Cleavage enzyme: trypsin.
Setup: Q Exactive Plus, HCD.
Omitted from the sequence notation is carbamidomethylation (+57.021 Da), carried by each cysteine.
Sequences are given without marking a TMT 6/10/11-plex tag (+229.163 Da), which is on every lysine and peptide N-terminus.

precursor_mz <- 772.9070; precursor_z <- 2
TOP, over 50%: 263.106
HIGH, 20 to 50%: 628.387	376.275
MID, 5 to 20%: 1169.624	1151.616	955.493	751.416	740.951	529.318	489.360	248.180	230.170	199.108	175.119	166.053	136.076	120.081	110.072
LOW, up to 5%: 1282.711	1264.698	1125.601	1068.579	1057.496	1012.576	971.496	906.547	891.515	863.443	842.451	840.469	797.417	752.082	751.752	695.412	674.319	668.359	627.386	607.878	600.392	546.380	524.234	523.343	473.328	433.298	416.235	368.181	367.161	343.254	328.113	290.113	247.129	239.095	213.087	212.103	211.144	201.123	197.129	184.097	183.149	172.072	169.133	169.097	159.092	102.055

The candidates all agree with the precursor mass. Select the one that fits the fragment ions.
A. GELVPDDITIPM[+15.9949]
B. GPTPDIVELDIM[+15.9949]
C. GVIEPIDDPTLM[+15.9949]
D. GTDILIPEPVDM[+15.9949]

(A)

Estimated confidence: 99%
Ions assigned: 166.053 -> y1+ +M[+15.9949]; 263.106 -> y2+ +P; 416.235 -> b2+ +GE; 529.318 -> b3+ +L; 628.387 -> b4+ +V; 840.469 -> b6+ +PD; 955.493 -> b7+ +D; 1068.579 -> b8+ +I; 1169.624 -> b9+ +T; 1282.711 -> b10+ +I; 199.108 -> y2-CH4SO+; 1151.616 -> b9-H2O+; 1264.698 -> b10-H2O+; 600.392 -> a4+; 169.133 -> int VP-CO; 183.149 -> int IP-CO; 197.129 -> int VP; 211.144 -> int IP; 213.087 -> int PD; 328.113 -> int PDD; 102.055 -> imm(E); 230.170 -> whole tag